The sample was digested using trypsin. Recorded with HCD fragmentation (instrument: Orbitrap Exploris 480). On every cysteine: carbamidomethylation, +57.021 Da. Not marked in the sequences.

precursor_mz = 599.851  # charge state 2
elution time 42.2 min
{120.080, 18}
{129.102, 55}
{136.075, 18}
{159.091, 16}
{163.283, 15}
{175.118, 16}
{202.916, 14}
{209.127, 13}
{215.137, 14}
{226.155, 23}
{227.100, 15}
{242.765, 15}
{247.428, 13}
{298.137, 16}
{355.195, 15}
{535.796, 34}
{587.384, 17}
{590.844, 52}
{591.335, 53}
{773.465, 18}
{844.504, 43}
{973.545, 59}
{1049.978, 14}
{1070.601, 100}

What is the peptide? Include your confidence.
KPEAWLSVIR (99%)

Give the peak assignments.
imm W = 159.091, y1 = 175.118, b2-NH3 = 209.127, b2 = 226.155, PE internal = 227.100, PEA internal = 298.137, b3 = 355.195, y9++ = 535.796, y5 = 587.384, prec-H2O++ = 590.844, prec-NH3++ = 591.335, y6 = 773.465, y7 = 844.504, y8 = 973.545, y9 = 1070.601